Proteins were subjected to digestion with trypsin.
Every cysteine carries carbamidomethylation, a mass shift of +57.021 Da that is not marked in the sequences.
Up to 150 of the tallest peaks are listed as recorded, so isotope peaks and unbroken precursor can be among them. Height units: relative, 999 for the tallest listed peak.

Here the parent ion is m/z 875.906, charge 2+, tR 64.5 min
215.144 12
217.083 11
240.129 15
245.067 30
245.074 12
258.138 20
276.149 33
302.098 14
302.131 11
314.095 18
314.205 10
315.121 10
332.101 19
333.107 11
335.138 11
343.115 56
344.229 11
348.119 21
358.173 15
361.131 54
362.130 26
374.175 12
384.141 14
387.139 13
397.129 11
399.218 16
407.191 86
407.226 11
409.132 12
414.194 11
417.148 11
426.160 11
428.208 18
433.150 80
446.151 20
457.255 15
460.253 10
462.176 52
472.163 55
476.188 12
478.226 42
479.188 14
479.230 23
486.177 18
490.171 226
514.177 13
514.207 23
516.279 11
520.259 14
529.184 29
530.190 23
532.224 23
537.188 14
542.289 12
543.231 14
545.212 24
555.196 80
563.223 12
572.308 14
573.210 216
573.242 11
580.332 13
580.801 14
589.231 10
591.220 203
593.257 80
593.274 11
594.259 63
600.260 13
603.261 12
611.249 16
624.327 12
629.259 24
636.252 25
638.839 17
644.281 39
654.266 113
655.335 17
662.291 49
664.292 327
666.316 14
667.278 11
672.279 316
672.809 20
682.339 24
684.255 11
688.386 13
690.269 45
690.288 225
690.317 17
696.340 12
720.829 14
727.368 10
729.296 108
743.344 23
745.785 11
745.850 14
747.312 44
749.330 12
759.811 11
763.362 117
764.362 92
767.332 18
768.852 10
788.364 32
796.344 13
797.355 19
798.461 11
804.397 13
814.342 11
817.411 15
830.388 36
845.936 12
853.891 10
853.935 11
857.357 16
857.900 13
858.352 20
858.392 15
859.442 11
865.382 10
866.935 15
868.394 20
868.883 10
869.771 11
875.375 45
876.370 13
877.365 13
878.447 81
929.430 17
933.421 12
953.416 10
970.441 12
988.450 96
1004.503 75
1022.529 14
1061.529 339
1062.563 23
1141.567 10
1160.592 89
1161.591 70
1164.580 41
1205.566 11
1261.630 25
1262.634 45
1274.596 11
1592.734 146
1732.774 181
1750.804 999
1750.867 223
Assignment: SASDETVGQLVADAMEK
Chance of being right: 99%
Calculated mass: 1749.8091 Da; Bond coverage: 12 of 16; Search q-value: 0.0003; Neutral mass: 1749.797 Da; Cleavage: one end was not made by the enzyme
Identified fragments: y2 (276.149), y3 (407.191), y4 (478.226), y5 (593.257), y6 (664.292), y7 (763.362), y9 (1004.503), y10 (1061.529), y11 (1160.592), y11²⁺ (580.801), y12 (1261.630), y15 (1592.734), b4 (361.131), b5 (490.171), b6 (591.220), b7 (690.288), b8 (747.312), b10 (988.450), y15-NH3²⁺ (788.364), b5-H2O (472.163), b6-H2O (573.210), b7-H2O (672.279), b8-H2O (729.296), b9-H2O (857.357), b9-NH3 (858.352), b10-H2O (970.441), a5 (462.176), a6 (563.223), a7 (662.291), prec (1750.804), int DE (245.074), int LVAD (399.218), int SDET (433.150), y4 isotope (479.230), y5 isotope (594.259), y7 isotope (764.362), y11 isotope (1161.591)